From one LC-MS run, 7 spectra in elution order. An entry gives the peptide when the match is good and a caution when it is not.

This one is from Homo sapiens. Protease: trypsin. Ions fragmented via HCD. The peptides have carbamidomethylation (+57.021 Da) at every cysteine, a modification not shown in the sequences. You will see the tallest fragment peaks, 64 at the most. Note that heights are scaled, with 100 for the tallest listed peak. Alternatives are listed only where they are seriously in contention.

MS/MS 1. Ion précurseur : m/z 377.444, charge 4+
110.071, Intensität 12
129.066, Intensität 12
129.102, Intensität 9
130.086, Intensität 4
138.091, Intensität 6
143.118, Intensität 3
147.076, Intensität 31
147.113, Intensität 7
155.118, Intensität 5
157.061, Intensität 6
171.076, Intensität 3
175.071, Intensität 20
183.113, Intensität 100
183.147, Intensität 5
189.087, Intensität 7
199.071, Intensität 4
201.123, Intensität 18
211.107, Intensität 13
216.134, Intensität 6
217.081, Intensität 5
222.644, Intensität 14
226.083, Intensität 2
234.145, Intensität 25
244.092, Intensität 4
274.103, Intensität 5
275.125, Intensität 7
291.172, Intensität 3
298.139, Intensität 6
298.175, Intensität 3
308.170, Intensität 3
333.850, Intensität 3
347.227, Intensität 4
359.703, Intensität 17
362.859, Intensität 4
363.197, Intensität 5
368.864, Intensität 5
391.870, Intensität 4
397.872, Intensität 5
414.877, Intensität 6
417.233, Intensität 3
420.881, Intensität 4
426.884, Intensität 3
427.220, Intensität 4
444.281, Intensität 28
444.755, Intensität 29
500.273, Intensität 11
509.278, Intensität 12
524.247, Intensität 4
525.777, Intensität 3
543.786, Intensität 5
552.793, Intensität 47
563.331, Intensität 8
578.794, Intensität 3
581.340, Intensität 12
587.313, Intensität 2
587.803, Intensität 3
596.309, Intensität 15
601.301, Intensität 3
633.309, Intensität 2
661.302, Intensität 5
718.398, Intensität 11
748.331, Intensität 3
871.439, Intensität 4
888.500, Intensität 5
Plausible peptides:
- EVSSSEGIHHPISK [99%]
Annotated peaks:
147.113 → y1 +K
234.145 → y2 +S
347.227 → y3 +I
444.281 → y4 +P
222.644 → y4^2
581.340 → y5 +H
291.172 → y5^2
718.398 → y6 +H
359.703 → y6^2
888.500 → y8 +GI
444.755 → y8^2
509.278 → y9^2 +E
552.793 → y10^2 +S
368.864 → y10^3
596.309 → y11^2 +S
397.872 → y11^3
426.884 → y12^3 +S
129.102 → y1-H2O
130.086 → y1-NH3
216.134 → y2-H2O
563.331 → y5-H2O
500.273 → y9-H2O^2
543.786 → y10-H2O^2
211.107 → b2-H2O
298.139 → b3-H2O
201.123 → a2
147.076 → internal SS-CO
157.061 → internal SS-H2O
175.071 → internal SS
189.087 → internal SE-CO
199.071 → internal SE-H2O
217.081 → internal SE
274.103 → internal SEG
275.125 → internal HH
298.175 → internal PIS
308.170 → internal GIH
110.071 → imm(H)
427.220 → y12^3 M+1

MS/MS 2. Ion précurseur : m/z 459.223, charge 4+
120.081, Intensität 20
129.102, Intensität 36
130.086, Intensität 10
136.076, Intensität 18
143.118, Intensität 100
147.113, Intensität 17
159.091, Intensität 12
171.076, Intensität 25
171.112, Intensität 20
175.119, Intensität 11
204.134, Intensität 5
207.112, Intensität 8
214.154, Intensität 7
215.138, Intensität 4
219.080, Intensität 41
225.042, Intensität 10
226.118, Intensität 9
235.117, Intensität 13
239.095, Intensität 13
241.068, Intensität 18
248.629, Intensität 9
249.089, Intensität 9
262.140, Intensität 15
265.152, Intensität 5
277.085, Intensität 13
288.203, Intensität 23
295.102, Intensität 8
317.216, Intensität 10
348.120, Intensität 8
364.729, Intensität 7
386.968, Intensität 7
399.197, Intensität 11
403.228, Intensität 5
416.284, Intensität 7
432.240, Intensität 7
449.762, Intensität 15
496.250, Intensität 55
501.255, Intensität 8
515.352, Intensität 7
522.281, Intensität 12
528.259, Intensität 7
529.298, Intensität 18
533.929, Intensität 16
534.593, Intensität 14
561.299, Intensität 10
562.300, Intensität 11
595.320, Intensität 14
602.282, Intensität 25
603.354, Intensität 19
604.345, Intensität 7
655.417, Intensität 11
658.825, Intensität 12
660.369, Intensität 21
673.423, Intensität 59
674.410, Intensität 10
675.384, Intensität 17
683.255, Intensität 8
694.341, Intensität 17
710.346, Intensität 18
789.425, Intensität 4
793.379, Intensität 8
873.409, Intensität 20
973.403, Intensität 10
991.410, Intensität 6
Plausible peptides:
- GLM(+15.99)EAISDKYDVPHDK [99%]
Annotated peaks:
147.113 → y1 +K
262.140 → y2 +D
399.197 → y3 +H
496.250 → y4 +P
248.629 → y4^2
595.320 → y5 +V
710.346 → y6 +D
873.409 → y7 +Y
501.255 → y8^2 +K
602.282 → y10^2 +SD
658.825 → y11^2 +I
694.341 → y12^2 +A
171.112 → b2 +GL
129.102 → y1-H2O
130.086 → y1-NH3
143.118 → a2
348.120 → internal M(+15.99)EA
136.076 → imm(Y)

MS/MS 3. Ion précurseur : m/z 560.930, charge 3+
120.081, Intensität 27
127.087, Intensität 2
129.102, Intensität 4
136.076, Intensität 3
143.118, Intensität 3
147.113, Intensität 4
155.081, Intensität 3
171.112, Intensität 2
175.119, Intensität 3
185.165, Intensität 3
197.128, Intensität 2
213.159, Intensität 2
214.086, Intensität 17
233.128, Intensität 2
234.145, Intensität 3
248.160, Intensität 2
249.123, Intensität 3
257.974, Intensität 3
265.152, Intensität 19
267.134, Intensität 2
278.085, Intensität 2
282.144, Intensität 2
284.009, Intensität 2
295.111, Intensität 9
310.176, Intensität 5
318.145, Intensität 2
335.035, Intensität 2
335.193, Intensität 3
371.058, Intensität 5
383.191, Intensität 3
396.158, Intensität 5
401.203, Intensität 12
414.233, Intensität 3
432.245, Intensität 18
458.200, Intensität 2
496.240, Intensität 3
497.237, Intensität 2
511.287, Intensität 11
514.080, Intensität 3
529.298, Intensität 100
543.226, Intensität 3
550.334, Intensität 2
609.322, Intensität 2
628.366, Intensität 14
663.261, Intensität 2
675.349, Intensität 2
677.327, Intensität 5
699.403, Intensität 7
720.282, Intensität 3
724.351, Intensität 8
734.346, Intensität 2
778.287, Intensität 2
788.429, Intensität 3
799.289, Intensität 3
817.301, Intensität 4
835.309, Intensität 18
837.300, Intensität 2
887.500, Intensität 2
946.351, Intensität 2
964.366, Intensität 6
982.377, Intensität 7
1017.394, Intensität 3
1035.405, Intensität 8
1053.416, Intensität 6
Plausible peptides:
- GPYGTEDDFAVPPSTK [99%]
Annotated peaks:
147.113 → y1 +K
248.160 → y2 +T
335.193 → y3 +S
432.245 → y4 +P
529.298 → y5 +P
265.152 → y5^2
628.366 → y6 +V
699.403 → y7 +A
155.081 → b2 +GP
318.145 → b3 +Y
720.282 → b7
835.309 → b8 +D
982.377 → b9 +F
1053.416 → b10 +A
129.102 → y1-H2O
414.233 → y4-H2O
511.287 → y5-H2O
458.200 → b5-H2O
817.301 → b8-H2O
964.366 → b9-H2O
1035.405 → b10-H2O
127.087 → a2
143.118 → internal AV-CO
171.112 → internal AV
197.128 → internal VP
282.144 → internal PPS
383.191 → internal PPST
663.261 → internal PYGTED
120.081 → imm(F)
136.076 → imm(Y)

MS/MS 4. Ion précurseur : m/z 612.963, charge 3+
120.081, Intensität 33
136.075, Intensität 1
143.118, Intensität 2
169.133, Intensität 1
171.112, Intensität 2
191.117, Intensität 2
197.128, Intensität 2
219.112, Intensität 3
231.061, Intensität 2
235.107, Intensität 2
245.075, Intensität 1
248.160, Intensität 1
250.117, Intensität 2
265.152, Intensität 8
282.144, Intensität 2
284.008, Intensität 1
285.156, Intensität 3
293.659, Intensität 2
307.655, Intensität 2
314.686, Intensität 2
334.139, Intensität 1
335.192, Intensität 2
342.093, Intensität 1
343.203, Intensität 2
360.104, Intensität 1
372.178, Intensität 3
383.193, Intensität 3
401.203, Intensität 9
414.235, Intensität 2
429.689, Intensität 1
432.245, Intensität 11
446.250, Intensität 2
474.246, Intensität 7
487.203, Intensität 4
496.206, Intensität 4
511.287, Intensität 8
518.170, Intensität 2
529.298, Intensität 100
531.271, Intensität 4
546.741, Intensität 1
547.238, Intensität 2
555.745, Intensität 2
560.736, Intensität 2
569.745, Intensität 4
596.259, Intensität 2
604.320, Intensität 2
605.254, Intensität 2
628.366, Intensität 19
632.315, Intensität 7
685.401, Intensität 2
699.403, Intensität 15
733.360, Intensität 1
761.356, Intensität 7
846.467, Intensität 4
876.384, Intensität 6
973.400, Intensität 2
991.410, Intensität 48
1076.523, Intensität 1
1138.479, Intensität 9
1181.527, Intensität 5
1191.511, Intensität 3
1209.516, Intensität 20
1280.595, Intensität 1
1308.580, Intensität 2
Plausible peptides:
- RGPYGTEDDFAVPPSTK [99%]
Annotated peaks:
248.160 → y2 +TK
335.192 → y3 +S
432.245 → y4 +P
529.298 → y5 +P
265.152 → y5^2
628.366 → y6 +V
314.686 → y6^2
699.403 → y7 +A
846.467 → y8 +F
1076.523 → y10 +DD
474.246 → b4
531.271 → b5 +G
632.315 → b6 +T
761.356 → b7 +E
876.384 → b8 +D
991.410 → b9 +D
496.206 → b9^2
1138.479 → b10 +F
569.745 → b10^2
1209.516 → b11 +A
1308.580 → b12 +V
414.235 → y4-H2O
511.287 → y5-H2O
307.655 → b6-H2O^2
372.178 → b7-H2O^2
429.689 → b8-H2O^2
973.400 → b9-H2O
487.203 → b9-H2O^2
560.736 → b10-H2O^2
1191.511 → b11-H2O
596.259 → b11-H2O^2
446.250 → a4
604.320 → a6
733.360 → a7
1181.527 → a11
1280.595 → a12
143.118 → internal AV-CO
169.133 → internal VP-CO
171.112 → internal AV
191.117 → internal FA-CO
197.128 → internal VP
219.112 → internal FA
231.061 → internal DD
245.075 → internal ED
282.144 → internal PPS
334.139 → internal DFA
342.093 → internal EDD-H2O
360.104 → internal EDD
383.193 → internal PPST
120.081 → imm(F)
136.075 → imm(Y)

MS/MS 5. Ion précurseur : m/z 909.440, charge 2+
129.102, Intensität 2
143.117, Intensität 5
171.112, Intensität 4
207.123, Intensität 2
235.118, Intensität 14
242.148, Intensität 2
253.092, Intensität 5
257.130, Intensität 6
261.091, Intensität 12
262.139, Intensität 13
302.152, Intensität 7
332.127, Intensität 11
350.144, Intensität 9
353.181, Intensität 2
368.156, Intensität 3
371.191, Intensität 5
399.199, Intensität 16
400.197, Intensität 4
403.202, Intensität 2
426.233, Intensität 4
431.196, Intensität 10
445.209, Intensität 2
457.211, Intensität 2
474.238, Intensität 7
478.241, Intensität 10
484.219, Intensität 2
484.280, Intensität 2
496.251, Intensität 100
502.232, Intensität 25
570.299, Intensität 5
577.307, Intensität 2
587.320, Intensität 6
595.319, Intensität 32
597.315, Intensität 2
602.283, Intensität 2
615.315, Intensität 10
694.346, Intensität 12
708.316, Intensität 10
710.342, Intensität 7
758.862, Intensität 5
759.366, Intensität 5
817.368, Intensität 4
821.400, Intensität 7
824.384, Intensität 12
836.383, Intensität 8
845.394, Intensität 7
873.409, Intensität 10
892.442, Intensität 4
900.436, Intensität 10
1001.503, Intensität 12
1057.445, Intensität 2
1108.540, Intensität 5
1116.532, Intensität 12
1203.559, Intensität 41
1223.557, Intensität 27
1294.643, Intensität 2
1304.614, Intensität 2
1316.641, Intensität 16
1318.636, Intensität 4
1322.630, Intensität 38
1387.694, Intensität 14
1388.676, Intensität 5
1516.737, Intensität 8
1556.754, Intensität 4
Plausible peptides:
- GLMEAISDKYDVPHDK [99%]
Annotated peaks:
262.139 → y2 +DK
399.199 → y3 +H
496.251 → y4 +P
595.319 → y5 +V
710.342 → y6 +D
873.409 → y7 +Y
1001.503 → y8 +K
1116.532 → y9 +D
1203.559 → y10 +S
602.283 → y10^2
1316.641 → y11 +I
1387.694 → y12 +A
694.346 → y12^2
1516.737 → y13 +E
758.862 → y13^2
824.384 → y14^2 +M
171.112 → b2 +GL
302.152 → b3 +M
431.196 → b4 +E
502.232 → b5 +A
615.315 → b6 +I
817.368 → b8 +SD
1108.540 → b10 +KY
1223.557 → b11 +D
1322.630 → b12 +V
1556.754 → b14 +PH
836.383 → b15^2 +D
129.102 → y1-H2O
478.241 → y4-H2O
577.307 → y5-H2O
484.219 → b5-H2O
1304.614 → b12-H2O
143.117 → a2
403.202 → a4
474.238 → a5
587.320 → a6
900.436 → p-H2O^2
207.123 → internal PH-CO
235.118 → internal PH
253.092 → internal HD
261.091 → internal ME
332.127 → internal MEA
350.144 → internal PHD
445.209 → internal LMEA
759.366 → y13^2 M+1

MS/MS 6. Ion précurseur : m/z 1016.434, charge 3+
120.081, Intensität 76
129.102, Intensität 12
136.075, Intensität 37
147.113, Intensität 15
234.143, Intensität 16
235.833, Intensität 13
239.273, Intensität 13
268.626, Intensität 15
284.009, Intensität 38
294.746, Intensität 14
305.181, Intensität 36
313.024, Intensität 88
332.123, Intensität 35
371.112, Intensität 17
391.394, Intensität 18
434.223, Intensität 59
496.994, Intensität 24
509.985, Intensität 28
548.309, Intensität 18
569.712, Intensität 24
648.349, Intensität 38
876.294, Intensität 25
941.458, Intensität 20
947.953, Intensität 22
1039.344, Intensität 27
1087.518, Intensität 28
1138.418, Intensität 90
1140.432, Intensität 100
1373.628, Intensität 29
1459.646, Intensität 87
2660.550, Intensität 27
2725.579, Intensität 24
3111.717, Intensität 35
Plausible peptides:
- MPGM(+15.99)NSEDYVFDSVSGNNFEYTLEASK [65%]
- M(+15.99)PGMNSEDYVFDSVSGNNFEYTLEASK [25%]
The fragments leave the site open.
Annotated peaks (top candidate):
147.113 → y1 +K
234.143 → y2 +S
305.181 → y3 +A
434.223 → y4 +E
648.349 → y6 +TL
1087.518 → y9 +FEY
1459.646 → y13
1140.432 → b10
129.102 → y1-H2O
120.081 → imm(F)
136.075 → imm(Y)

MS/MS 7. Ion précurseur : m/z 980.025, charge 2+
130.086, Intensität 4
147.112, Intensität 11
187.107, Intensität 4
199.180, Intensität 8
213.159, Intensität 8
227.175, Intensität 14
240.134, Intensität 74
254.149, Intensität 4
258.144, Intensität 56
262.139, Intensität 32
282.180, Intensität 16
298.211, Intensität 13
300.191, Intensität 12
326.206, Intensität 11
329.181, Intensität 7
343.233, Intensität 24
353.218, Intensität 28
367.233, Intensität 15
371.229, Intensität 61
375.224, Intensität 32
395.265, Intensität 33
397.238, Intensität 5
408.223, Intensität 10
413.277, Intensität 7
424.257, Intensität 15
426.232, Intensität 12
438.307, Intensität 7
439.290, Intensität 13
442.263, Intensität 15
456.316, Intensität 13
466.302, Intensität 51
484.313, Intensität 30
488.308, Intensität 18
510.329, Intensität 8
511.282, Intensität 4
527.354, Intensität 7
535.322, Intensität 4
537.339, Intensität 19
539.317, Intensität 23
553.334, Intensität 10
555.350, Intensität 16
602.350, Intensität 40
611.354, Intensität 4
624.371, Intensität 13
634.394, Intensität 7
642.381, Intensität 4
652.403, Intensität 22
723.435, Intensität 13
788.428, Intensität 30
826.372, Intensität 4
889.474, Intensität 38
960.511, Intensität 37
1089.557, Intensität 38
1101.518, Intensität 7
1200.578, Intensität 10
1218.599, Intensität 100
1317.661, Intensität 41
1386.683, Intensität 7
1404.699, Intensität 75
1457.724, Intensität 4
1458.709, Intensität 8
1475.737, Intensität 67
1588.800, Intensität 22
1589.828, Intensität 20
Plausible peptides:
- ASVLLASVEEATWNLLDK [99%]
Annotated peaks:
147.112 → y1 +K
262.139 → y2 +D
375.224 → y3 +L
488.308 → y4 +L
602.350 → y5 +N
788.428 → y6 +W
889.474 → y7 +T
960.511 → y8 +A
1089.557 → y9 +E
1218.599 → y10 +E
1317.661 → y11 +V
1404.699 → y12 +S
1475.737 → y13 +A
258.144 → b3 +ASV
371.229 → b4 +L
484.313 → b5 +L
555.350 → b6 +A
642.381 → b7 +S
130.086 → y1-NH3
1200.578 → y10-H2O
1386.683 → y12-H2O
1457.724 → y13-H2O
1458.709 → y13-NH3
240.134 → b3-H2O
353.218 → b4-H2O
466.302 → b5-H2O
537.339 → b6-H2O
624.371 → b7-H2O
723.435 → b8-H2O
343.233 → a4
456.316 → a5
527.354 → a6
187.107 → internal SV
199.180 → internal LL-CO
213.159 → internal VL
227.175 → internal LL
282.180 → internal SVL-H2O
298.211 → internal LLA
300.191 → internal SVL
413.277 → internal SVLL